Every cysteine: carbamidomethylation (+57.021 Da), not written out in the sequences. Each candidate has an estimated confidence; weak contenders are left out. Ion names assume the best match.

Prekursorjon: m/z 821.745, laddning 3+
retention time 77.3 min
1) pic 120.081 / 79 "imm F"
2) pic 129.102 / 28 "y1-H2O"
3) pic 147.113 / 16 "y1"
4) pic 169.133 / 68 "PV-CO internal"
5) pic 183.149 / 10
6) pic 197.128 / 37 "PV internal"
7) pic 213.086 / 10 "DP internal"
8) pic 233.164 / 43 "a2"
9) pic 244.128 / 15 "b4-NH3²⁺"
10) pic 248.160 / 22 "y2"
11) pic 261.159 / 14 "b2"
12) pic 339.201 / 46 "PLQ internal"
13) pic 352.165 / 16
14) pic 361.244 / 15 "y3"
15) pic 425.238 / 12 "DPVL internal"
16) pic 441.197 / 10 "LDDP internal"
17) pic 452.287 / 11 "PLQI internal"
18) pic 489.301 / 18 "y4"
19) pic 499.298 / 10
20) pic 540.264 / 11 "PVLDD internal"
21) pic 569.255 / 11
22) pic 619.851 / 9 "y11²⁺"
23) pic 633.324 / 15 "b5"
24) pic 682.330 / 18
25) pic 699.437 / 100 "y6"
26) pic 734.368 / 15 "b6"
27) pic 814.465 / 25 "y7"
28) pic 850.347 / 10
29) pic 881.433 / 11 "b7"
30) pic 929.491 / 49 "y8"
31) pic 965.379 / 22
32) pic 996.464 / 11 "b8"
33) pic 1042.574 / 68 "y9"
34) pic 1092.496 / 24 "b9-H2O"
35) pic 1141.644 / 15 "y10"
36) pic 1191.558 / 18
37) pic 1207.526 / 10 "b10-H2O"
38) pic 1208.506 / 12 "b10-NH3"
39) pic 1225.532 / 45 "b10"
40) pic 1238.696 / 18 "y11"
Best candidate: LFDKETFDNDPVLDDPLQITK
Match probability: 0.99
Elemental formula: C111H171N25O38 | Matched intensity: 89% | Species: Mus musculus

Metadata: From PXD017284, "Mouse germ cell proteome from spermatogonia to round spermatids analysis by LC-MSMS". This sample is of Mus musculus origin. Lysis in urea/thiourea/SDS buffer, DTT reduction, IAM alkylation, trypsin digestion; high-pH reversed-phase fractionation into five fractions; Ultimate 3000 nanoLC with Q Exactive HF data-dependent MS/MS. Sample details: material: male germ cells; fraction: fraction 2. The enzyme used for digestion was trypsin. Data were collected with HCD fragmentation on Q Exactive HF.